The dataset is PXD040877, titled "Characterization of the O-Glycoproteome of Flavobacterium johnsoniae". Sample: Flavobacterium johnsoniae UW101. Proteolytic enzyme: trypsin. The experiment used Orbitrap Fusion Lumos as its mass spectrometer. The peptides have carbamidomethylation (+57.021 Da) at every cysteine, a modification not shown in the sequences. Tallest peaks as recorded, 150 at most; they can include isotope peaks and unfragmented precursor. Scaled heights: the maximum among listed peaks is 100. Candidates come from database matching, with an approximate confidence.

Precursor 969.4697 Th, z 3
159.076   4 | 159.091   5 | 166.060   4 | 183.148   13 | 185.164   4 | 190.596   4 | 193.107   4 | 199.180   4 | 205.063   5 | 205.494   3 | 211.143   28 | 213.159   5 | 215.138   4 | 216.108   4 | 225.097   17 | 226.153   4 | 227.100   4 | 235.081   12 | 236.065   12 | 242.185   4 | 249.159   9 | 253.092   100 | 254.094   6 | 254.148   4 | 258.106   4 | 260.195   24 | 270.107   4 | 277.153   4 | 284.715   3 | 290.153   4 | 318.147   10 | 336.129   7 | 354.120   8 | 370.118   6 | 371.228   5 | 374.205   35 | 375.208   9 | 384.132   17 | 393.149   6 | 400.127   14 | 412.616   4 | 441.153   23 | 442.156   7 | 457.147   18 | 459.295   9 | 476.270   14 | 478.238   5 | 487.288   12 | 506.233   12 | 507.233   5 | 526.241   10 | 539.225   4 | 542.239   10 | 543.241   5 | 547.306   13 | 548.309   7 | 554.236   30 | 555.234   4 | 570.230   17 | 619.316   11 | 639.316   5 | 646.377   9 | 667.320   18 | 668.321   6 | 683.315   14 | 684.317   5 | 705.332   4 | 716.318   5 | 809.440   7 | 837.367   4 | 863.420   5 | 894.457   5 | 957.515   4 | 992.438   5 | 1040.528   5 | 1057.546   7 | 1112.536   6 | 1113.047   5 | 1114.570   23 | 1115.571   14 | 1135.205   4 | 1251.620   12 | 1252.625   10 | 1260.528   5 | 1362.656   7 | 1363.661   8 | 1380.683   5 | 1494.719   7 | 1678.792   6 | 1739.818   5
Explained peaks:
260.195: y2 +LK
476.270: y4 +SE
547.306: y5 +A
646.377: y6 +V
809.440: y7 +Y
1057.546: y9 +TF
1114.570: y10 +G
1251.620: y11 +H
1494.719: y13 +DQ
253.092: b2 +DH
400.127: b3 +M[Oxidation]
457.147: b4 +G
570.230: b5 +I
683.315: b6 +I
242.185: y2-H2O
371.228: y3-H2O
1040.528: y9-NH3
1362.656: y12-NH3
235.081: b2-H2O
336.129: b3-CH4SO
393.149: b4-CH4SO
506.233: b5-CH4SO
619.316: b6-CH4SO
225.097: a2
542.239: a5
159.076: int. GT
183.148: int. IP-CO
205.063: int. M[Oxidation]G
211.143: int. IP
249.159: int. LY-CO
277.153: int. LY
318.147: int. M[Oxidation]GI
374.205: int. PLY
487.288: int. IPLY
159.091: imm. W
254.094: b2 13C
375.208: int. PLY 13C
507.233: b5-CH4SO 13C
543.241: a5 13C
548.309: y5 13C
684.317: b6 13C
1115.571: y10 13C
1252.625: y11 13C
1363.661: y12-NH3 13C
Match: DHM[Oxidation]GIIPLYIGWDQHGTFYVASELK
Match confidence: 0.99
Alternative assignments: none in contention
Formula: C135H196N32O38S
Theoretical neutral mass: 2905.4109 Da
Cleavages seen: 14 of 24
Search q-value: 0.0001
Protein match: asparagine synthase (glutamine-hydrolyzing) (Fjoh_2251, A5FHN9)
Species: Flavobacterium johnsoniae
Measured neutral mass: 2905.387 Da
Residues whose order the peaks leave open: D1-H2, P7-W12, D13-Q14, T17-F18, S22-E23, L24-K25